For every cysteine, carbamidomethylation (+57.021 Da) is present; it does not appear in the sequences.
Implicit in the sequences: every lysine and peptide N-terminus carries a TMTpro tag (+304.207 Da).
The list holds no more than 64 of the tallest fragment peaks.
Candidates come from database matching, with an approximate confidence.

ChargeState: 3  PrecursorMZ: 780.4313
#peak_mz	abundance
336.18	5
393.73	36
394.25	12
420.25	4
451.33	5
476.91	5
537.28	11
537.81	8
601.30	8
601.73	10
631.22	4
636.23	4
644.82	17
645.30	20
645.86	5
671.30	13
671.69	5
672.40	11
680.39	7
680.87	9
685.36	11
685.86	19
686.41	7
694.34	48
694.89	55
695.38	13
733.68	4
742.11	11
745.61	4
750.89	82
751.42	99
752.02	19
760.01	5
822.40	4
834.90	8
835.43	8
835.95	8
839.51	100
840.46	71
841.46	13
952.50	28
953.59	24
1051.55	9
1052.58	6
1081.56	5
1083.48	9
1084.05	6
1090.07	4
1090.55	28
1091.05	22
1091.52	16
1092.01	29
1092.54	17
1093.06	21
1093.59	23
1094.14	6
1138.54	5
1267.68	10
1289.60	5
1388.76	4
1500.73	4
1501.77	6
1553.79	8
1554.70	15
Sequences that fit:
* RLPDGTEQSVLPAPWNVR (firm)
Mods: only the fixed ones
Calculated monoisotopic mass: 2338.2718 Da
Precursor error: +0.1 ppm
Matched intensity: 39%
Bonds covered: 8 of 17
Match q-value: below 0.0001
Source protein: Putative acyl-peptide hydrolase (KY5_6825, A0A291QK62)
Position in protein: 54-71
Species: Streptomyces formicae
Peak labels:
b_4++ 393.73
y_7++ 420.25
y_8++ 476.91
b_7++ 537.28
b_8++ 601.73
b_9++ 645.30
y_5 671.30
b_10-H2O++ 685.36
b_10++ 694.34
b_11-H2O++ or y_6 742.11
b_11++ 750.89
y_7-NH3 822.40
y_15++ or b_13++ 834.90
y_7 839.51
y_8 952.50
y_9 1051.55
y_9 isotope 1052.58
b_17++ 1083.48
y_10 1138.54
b_11 1500.73
y_14 1553.79

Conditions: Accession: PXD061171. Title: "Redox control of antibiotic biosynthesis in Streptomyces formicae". Species: Streptomyces formicae. Sample details: material: whole-cell biomass; medium: SFM agar; time: 5 days growth. The enzyme used for digestion was trypsin. Instrument: Orbitrap Eclipse; fragmentation: CID. The fragment scans are low resolution (about ±0.5 m/z).